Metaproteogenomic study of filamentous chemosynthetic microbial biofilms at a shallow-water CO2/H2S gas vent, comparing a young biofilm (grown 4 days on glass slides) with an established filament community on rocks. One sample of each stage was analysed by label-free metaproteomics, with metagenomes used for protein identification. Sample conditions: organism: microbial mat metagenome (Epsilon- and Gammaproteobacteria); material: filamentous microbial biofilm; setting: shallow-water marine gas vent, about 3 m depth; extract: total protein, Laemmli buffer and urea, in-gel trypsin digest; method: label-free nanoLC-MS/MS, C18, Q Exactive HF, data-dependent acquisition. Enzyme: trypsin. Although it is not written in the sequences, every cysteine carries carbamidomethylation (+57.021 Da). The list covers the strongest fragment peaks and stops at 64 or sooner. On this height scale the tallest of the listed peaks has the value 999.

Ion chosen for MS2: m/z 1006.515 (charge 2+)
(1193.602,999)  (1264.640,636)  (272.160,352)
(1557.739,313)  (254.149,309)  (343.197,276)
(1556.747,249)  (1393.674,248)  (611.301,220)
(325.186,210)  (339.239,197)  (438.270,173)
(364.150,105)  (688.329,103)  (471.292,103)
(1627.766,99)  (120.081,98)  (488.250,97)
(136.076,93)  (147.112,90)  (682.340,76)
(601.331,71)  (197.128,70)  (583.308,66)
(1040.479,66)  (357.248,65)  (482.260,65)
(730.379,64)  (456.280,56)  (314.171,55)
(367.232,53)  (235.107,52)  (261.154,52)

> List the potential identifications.
LGTIAYEAPTAELAEFTSK (confidence 0.99)

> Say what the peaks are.
120.08 [Imm-F] | 136.08 [Imm-Y] | 147.11 [y1] | 235.11 [internal-AY] | 254.15 [b3-H2O] | 272.16 [b3] | 314.17 [internal-AEL] | 343.20 [internal-GTIA] | 364.15 [internal-AYE] | 367.23 [b4-H2O] | 438.27 [b5-H2O] | 456.28 [b5] | 482.26 [y4] | 583.31 [internal-PTAELA] | 601.33 [b6-H2O] | 611.30 [y5] | 682.34 [y6] | 730.38 [b7-H2O] | 1193.60 [y11] | 1264.64 [y12] | 1393.67 [y13] | 1556.75 [y14] | 1557.74 [y14+i] | 1627.77 [y15]

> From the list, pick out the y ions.
y1, y4, y5, y6, y11, y12, y13, y14 and y15.

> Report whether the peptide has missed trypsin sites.
The peptide contains none.